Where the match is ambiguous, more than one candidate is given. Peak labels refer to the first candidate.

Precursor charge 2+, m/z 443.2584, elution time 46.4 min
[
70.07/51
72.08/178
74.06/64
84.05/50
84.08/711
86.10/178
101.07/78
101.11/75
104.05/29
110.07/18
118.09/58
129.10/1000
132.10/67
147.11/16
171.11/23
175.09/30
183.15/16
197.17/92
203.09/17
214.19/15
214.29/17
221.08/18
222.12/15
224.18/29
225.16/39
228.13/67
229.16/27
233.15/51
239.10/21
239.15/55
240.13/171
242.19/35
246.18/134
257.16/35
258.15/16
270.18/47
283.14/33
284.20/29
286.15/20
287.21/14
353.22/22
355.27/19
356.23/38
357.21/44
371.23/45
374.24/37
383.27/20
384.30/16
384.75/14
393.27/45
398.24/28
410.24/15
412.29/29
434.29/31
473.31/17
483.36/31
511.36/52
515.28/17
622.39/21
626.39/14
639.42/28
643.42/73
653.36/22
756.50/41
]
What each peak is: {"y1 +L": 132.10, "y2 +T": 233.15, "y5 +PGQ": 515.28, "b2 +KE": 258.15, "b3 +L": 371.23, "b6 +PGQ": 653.36, "b2-H2O": 240.13, "b3-H2O": 353.22, "a1": 101.11, "immonium P": 70.07, "immonium T": 74.06, "immonium E-H2O": 84.05, "immonium K-NH3": 84.08, "immonium L/I": 86.10, "immonium Q": 101.07}
Top hit: KELPGQTL (confidence 0.90)
Mods: none
Calculated monoisotopic mass: 884.4967 Da
Error: +6.2 ppm
Bonds covered: 4 of 7
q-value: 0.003
Protein match: Protein scribble homolog (SCRIB, Q14160)
Organism: Homo sapiens
Observed mass: 884.502 Da
Residues the ladder does not order: K1-E2, P4-Q6

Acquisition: Sample species: Homo sapiens. Recorded for this sample: strain: HAP1; material: cultured cells; extract: HLA class I immunopeptides (W6/32 immunoprecipitation). The spectra come from peptides that were not subjected to protease digestion. Fragmentation was carried out by HCD, with Q Exactive HF as the instrument.